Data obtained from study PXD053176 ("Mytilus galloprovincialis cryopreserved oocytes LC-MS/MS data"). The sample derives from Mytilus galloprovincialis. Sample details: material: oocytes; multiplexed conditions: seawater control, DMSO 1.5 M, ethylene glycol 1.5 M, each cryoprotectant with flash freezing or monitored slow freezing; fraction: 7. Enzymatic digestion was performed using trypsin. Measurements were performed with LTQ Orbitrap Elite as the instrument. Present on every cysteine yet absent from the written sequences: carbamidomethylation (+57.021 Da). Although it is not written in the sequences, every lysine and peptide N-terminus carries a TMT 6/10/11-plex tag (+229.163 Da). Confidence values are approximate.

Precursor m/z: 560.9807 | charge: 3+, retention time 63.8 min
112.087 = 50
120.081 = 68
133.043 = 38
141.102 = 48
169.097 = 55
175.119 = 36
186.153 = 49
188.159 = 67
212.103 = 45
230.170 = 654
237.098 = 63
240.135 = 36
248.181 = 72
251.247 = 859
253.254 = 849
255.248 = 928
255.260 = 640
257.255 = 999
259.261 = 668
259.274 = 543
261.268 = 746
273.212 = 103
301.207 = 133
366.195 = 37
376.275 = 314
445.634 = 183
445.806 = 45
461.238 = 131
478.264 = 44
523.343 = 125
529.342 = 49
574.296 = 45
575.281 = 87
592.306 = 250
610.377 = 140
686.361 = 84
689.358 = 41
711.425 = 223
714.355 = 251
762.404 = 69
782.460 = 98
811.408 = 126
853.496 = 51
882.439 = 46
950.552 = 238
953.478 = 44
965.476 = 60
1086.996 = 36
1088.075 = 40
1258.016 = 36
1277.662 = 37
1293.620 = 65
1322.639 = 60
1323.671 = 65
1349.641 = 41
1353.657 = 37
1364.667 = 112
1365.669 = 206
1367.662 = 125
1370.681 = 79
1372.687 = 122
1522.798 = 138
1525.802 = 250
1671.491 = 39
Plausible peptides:
- ACNRPAATSFK	0.99
Mods: only the fixed ones
Bonds covered: 10 of 10
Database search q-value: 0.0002
Residues whose order the peaks leave open: none
Labelled peaks: 112.087 (imm(R-NH3)), 120.081 (imm(F)), 133.043 (imm(C(cam))), 230.170 (whole tag), 273.212 (a1), 301.207 (b1), 366.195 (b4(2+)), 376.275 (y1), 461.238 (b2), 523.343 (y2), 575.281 (b3), 610.377 (y3), 711.425 (y4), 714.355 (b4-NH3), 782.460 (y5), 811.408 (b5-NH3), 853.496 (y6), 882.439 (b6-NH3), 950.552 (y7), 953.478 (b7-NH3)